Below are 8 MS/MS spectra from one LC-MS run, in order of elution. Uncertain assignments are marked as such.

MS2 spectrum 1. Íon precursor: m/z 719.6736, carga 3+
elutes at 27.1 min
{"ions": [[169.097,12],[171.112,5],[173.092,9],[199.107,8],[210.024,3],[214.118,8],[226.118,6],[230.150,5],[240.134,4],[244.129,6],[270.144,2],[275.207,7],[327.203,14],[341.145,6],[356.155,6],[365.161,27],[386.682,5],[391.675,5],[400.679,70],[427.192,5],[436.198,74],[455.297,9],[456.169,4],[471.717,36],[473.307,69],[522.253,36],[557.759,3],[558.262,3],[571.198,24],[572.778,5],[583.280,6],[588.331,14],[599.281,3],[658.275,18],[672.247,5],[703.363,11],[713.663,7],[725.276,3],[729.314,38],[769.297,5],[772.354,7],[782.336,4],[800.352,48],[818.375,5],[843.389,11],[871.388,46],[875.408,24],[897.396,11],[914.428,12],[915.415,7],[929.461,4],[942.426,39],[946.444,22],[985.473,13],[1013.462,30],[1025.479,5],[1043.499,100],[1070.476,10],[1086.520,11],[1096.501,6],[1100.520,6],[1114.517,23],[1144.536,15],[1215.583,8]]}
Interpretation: not identified
Measured neutral mass: 2155.999 Da

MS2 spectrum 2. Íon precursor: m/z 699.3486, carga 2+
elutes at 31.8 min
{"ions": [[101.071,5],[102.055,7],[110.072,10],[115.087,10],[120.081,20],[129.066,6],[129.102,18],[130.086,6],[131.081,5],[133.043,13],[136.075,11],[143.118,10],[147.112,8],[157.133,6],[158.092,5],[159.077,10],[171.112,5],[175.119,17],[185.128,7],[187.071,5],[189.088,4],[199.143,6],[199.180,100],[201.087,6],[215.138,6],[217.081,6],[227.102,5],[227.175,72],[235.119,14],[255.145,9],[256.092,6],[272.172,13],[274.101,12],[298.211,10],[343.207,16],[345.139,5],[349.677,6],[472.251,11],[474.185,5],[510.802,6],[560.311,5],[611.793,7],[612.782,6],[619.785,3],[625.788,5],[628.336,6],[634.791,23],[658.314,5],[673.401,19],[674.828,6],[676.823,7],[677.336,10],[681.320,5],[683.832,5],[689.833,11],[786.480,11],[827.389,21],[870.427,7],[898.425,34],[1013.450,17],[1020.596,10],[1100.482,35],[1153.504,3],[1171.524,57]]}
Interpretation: SEC[Carbamidomethyl]PHIIVGTAGR as its M+1 isotope (65%)
Measured neutral mass: 1396.683 Da (M+1 peak)
Peak assignments: [(175.119, "y1"), (560.311, "y6"), (673.401, "y7"), (786.480, "y8"), (1020.596, "y10"), (510.802, "y10^2"), (217.081, "b2"), (611.793, "b12^2"), (158.092, "y1-NH3"), (189.088, "a2"), (102.055, "imm E"), (110.072, "imm H"), (133.043, "imm C(cam)")]

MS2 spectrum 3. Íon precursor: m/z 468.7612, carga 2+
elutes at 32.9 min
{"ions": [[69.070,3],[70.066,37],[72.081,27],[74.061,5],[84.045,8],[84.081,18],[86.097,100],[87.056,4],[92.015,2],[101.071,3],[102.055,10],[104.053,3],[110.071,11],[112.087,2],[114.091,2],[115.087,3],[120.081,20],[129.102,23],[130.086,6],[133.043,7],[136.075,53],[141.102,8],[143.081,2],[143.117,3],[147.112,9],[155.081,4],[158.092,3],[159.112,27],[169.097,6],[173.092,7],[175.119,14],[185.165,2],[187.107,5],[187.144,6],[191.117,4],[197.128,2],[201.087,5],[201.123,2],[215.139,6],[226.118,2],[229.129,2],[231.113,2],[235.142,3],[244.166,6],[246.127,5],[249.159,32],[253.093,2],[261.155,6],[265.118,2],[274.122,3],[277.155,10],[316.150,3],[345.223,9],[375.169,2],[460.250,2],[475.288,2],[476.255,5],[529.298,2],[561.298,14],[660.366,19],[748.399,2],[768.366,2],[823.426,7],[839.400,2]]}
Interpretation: SVC[Carbamidomethyl]ITINK as its M+2 isotope (45%); or LC[Carbamidomethyl]TRMKK (5%)
Another sequence also explains some of the peaks.
Measured neutral mass: 935.508 Da (M+2 peak)
Peak assignments (first sequence): [(147.112, "y1"), (261.155, "y2"), (475.288, "y4"), (748.399, "y6"), (187.107, "b2"), (129.102, "y1-H2O"), (130.086, "y1-NH3"), (169.097, "b2-H2O"), (159.112, "a2"), (375.169, "int(C[Carbamidomethyl]IT)"), (72.081, "imm V"), (74.061, "imm T"), (84.081, "imm K-NH3"), (86.097, "imm L/I"), (87.056, "imm N"), (133.043, "imm C(cam)")]

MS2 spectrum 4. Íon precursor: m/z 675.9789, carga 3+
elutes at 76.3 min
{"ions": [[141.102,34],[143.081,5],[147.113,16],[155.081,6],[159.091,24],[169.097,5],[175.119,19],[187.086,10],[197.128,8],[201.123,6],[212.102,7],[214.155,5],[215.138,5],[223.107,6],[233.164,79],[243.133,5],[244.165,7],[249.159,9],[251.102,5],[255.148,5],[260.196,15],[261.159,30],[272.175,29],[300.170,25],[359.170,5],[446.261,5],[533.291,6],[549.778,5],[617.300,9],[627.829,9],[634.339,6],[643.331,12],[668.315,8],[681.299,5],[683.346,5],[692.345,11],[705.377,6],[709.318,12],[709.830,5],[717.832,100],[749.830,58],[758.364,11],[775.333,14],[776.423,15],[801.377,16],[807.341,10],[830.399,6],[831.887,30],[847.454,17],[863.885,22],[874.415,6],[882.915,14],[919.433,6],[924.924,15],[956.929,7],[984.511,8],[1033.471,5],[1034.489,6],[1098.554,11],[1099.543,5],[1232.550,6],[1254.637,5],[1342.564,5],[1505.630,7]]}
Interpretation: IWLDPNEVNEISM[Oxidation]ANSR + a sodium ion in place of a proton (+21.982 Da) (site open) (40%)
Measured neutral mass: 2024.915 Da
Peak assignments: [(175.119, "y1"), (681.299, "y6"), (749.830, "y13^2"), (807.341, "y14^2"), (863.885, "y15^2"), (956.929, "y16^2"), (300.170, "b2"), (1232.550, "b10"), (359.170, "y3-NH3"), (617.300, "y6-CH4SO"), (717.832, "y13-CH4SO^2"), (831.887, "y15-CH4SO^2"), (924.924, "y16-CH4SO^2"), (272.175, "a2"), (159.091, "imm W")]

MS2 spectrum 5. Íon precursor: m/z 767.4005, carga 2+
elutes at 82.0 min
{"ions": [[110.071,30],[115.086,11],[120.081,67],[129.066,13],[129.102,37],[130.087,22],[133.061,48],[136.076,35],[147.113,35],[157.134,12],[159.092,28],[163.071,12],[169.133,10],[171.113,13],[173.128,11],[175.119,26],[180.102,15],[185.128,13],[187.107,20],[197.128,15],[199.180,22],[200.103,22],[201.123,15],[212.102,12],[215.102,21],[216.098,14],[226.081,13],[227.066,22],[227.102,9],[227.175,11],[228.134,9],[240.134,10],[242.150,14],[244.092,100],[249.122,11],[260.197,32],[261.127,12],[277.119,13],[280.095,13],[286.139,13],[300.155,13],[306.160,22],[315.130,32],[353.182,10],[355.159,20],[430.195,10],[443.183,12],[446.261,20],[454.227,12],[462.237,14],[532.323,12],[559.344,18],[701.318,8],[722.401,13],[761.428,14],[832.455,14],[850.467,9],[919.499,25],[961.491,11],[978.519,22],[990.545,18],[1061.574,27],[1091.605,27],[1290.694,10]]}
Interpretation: DVASVAASAASAPFLR as its M+1 isotope (90%)
Cleavages seen: 8 of 15
Measured neutral mass: 1532.786 Da (M+1 peak)
Peak assignments: [(175.119, "y1"), (532.323, "y4"), (761.428, "y7"), (919.499, "y9"), (990.545, "y10"), (1061.574, "y11"), (215.102, "b2"), (286.139, "b3"), (355.159, "b4-H2O"), (454.227, "b5-H2O"), (187.107, "a2"), (242.150, "int(VAA)"), (120.081, "imm F")]

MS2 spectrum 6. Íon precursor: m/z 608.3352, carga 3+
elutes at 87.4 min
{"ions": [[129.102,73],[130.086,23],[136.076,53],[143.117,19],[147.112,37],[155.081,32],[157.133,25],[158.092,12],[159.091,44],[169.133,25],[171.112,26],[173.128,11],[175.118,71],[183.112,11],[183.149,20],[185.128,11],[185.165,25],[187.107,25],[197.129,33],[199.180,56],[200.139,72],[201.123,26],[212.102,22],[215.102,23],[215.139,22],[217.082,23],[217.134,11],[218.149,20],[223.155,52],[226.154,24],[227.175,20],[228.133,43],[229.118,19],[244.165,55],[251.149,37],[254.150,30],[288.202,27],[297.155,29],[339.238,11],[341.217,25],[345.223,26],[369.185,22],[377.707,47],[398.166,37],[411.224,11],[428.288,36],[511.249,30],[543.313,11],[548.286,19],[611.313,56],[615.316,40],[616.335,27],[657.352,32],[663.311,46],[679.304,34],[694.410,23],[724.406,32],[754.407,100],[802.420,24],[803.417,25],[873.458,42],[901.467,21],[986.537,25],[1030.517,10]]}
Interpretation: IIGPVVDVEFPNGELPK (99%)
Cleavages seen: 9 of 16
Measured neutral mass: 1821.984 Da
Termini: one end was not made by the enzyme
Peak assignments: [(147.112, "y1"), (244.165, "y2"), (543.313, "y5"), (657.352, "y6"), (754.407, "y7"), (377.707, "y7^2"), (901.467, "y8"), (1030.517, "y9"), (227.175, "b2"), (694.410, "b7"), (129.102, "y1-H2O"), (130.086, "y1-NH3"), (226.154, "y2-H2O"), (339.238, "y3-H2O"), (199.180, "a2"), (254.150, "int(GPV)"), (398.166, "int(PNGE)"), (411.224, "int(PVVD)"), (511.249, "int(PNGEL)")]

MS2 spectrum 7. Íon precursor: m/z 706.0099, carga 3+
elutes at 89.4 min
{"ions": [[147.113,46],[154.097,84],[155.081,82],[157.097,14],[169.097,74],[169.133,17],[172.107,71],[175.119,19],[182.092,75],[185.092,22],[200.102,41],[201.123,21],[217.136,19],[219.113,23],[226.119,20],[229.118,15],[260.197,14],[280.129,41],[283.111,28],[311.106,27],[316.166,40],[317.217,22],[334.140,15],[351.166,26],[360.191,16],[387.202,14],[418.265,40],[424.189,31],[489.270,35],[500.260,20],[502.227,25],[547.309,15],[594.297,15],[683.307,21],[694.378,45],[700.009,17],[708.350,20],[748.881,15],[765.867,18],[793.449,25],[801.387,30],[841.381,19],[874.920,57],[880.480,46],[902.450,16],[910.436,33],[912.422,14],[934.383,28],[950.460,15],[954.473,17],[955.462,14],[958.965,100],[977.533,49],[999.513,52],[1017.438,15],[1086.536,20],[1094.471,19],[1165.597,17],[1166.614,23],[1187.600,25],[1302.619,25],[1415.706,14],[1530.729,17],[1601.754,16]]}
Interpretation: unidentified
Measured neutral mass: 2115.008 Da

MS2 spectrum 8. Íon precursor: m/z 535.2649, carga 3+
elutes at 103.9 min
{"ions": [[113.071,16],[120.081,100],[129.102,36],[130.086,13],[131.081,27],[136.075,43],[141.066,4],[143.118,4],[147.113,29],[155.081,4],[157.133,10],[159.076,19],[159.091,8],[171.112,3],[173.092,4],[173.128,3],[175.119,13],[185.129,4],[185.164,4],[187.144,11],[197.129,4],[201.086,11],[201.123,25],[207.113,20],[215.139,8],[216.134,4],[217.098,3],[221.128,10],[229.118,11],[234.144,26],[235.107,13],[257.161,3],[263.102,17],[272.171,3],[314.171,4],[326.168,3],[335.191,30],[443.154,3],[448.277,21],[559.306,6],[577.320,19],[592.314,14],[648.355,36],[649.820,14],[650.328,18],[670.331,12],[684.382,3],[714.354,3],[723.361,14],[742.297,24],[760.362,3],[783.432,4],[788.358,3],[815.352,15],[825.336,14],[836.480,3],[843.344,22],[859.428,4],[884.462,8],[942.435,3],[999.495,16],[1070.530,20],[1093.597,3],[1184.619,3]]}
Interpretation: GTFDIADTLAEITSK with a sodium ion in place of a proton (+21.982 Da); the site is not settled (90%)
Measured neutral mass: 1602.773 Da
Peak assignments: [(147.113, "y1"), (234.144, "y2"), (335.191, "y3"), (448.277, "y4"), (670.331, "y6"), (783.432, "y7"), (884.462, "y8"), (999.495, "y9"), (1070.530, "y10"), (592.314, "y11^2"), (649.820, "y12^2"), (723.361, "y13^2"), (159.076, "b2"), (129.102, "y1-H2O"), (130.086, "y1-NH3"), (216.134, "y2-H2O"), (714.354, "y13-H2O^2"), (141.066, "b2-H2O"), (131.081, "a2"), (157.133, "int(IA-CO)"), (185.129, "int(IA)"), (187.144, "int(TL-CO)"), (197.129, "int(TL-H2O)"), (201.123, "int(DI-CO)"), (215.139, "int(TL)"), (229.118, "int(DI)"), (235.107, "int(FD-CO)"), (263.102, "int(FD)"), (120.081, "imm F"), (650.328, "y12^2+i")]

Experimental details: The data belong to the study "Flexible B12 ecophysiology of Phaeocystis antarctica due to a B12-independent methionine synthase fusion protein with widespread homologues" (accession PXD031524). This sample is of Phaeocystis antarctica origin. Proteolytic enzyme: trypsin. The peptides were measured on Q Exactive.